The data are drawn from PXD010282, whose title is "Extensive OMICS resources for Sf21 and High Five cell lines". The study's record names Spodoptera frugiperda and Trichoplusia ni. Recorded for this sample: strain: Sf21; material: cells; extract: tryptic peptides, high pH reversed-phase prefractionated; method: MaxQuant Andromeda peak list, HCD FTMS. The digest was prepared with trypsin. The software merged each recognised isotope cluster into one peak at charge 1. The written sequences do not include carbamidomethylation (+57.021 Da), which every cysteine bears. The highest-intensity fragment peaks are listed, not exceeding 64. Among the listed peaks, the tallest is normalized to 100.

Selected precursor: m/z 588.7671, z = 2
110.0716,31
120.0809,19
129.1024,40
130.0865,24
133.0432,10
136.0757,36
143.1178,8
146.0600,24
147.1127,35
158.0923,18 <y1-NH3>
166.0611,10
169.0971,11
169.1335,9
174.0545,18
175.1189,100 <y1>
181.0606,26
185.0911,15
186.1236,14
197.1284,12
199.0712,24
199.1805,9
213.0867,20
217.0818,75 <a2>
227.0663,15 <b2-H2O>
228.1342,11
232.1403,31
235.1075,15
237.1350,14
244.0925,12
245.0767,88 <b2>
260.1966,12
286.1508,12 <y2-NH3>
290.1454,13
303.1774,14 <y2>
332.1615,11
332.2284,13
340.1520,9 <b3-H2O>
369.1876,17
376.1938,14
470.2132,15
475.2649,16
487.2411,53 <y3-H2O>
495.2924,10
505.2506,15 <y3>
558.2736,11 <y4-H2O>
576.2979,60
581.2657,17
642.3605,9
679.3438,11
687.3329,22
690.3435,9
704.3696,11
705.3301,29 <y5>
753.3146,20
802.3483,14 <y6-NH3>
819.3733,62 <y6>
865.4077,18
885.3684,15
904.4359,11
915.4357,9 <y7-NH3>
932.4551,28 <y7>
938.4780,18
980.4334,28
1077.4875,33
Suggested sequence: DELNEAW(ox)QR (fairly high, 90%)
PTMs: oxidation on W7
Calculated mass: 1175.5207 Da
Intensity explained: 39%
Bonds covered: 6 of 8
Neutral mass: 1175.520 Da